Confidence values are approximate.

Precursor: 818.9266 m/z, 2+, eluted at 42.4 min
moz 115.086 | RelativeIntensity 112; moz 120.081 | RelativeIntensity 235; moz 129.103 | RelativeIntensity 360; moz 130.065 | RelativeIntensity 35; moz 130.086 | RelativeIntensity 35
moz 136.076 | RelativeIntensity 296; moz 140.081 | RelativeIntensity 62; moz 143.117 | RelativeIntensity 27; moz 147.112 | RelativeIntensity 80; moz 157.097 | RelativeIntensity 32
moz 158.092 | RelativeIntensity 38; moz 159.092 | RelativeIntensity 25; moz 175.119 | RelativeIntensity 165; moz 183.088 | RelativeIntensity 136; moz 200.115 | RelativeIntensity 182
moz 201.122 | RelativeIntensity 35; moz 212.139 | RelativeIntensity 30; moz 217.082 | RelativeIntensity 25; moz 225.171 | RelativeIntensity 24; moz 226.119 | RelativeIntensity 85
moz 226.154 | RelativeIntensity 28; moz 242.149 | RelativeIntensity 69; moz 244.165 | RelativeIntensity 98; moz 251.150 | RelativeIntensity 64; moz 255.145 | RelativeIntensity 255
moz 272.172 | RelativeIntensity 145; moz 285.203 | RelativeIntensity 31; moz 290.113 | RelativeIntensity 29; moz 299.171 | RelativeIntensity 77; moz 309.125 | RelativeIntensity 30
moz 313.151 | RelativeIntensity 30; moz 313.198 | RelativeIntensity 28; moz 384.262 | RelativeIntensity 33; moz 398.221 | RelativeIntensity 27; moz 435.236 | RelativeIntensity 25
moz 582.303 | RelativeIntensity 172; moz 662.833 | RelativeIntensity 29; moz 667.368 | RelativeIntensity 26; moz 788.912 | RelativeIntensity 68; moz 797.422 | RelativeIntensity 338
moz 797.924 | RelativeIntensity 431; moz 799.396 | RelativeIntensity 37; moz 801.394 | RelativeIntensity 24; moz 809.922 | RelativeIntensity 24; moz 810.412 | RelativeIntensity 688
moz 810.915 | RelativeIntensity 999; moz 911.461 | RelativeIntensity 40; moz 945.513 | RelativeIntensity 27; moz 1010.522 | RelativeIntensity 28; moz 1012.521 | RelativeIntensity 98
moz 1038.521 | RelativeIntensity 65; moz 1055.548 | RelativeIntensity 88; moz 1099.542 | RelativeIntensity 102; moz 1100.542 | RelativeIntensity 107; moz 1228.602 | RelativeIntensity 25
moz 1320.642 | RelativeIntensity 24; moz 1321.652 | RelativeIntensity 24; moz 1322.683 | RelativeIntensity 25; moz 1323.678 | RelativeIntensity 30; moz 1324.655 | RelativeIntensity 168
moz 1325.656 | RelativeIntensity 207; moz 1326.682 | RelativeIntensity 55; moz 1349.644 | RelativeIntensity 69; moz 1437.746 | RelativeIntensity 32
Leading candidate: [Carbamyl]-RIPQSTLSEFYPR [0.99]
PTMs: carbamylation on the N-terminus | Monoisotopic mass: 1635.8369 Da | Explained intensity: 62% | Cleavages seen: 9 of 12 | Organism: Homo sapiens | Neutral mass: 1635.839 Da
Explained peaks: imm(F) 120.081, imm(Y) 136.076, y1-NH3+ 158.092, y1+ 175.119, b1+ 200.115, int LS 201.122, int SE 217.082, int PQ 226.119, y2-NH3+ 255.145, y2+ 272.172, a2+ 285.203, int PQS 313.151, b2+ 313.198, y3+ 435.236, y4+ 582.303, y11++ 662.833, precursor-H2O++ 809.922, precursor-NH3++ 810.412, precursor-NH3++ iso1 810.915, y7+ 911.461, y8+ 1012.521, b9-NH3+ 1038.521, b9+ 1055.548, y9+ 1099.542, y9+ iso1 1100.542, y11+ 1324.655, y11+ iso1 1325.656, y12+ 1437.746

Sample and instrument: The sample material stems from Homo sapiens. Sample conditions: material: lung tissue; clinical group: lung squamous cell carcinoma tumor; method: label-free LC-MS/MS, Q Exactive, basic reversed-phase fractionation; fraction: bRPLC fraction 02. Protein cleavage by trypsin. How were the ions fragmented? By HCD.